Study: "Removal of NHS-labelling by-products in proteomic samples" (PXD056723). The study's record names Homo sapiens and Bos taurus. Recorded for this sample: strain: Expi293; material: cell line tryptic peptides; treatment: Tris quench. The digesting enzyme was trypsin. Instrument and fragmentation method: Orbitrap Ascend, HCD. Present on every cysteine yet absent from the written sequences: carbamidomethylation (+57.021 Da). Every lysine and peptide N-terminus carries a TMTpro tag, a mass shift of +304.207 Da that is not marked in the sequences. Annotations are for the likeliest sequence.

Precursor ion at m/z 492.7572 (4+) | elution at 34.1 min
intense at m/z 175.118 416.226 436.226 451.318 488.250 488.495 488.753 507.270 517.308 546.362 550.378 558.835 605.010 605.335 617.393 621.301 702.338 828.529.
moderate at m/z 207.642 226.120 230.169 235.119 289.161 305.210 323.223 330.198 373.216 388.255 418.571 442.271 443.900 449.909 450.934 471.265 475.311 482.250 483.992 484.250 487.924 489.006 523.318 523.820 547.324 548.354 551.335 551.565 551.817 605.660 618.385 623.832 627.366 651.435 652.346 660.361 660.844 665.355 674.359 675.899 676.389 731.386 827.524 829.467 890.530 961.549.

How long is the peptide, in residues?
It contains 13 residues.

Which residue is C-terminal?
Arginine (R)

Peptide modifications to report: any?
No reportable modification.

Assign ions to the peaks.
175.118 y1 +R | 289.161 y2 +N | 436.226 y3 +F | 507.270 y4 +A | 621.301 y5 +N | 330.198 b5 3+ | 373.216 b6 3+ +E | 623.832 b7 2+ +E | 416.226 b7 3+ | 674.359 b8 2+ +T | 449.909 b8 3+ | 731.386 b9 2+ +N | 487.924 b9 3+ | 665.355 b8-H2O 2+ | 488.250 prec-H2O 4+ | 488.495 prec-NH3 4+ | 305.210 whole tag

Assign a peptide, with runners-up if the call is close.
1) RRELEEETNAFNR (confident, 99%)

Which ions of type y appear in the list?
y1, y2, y3, y4 and y5.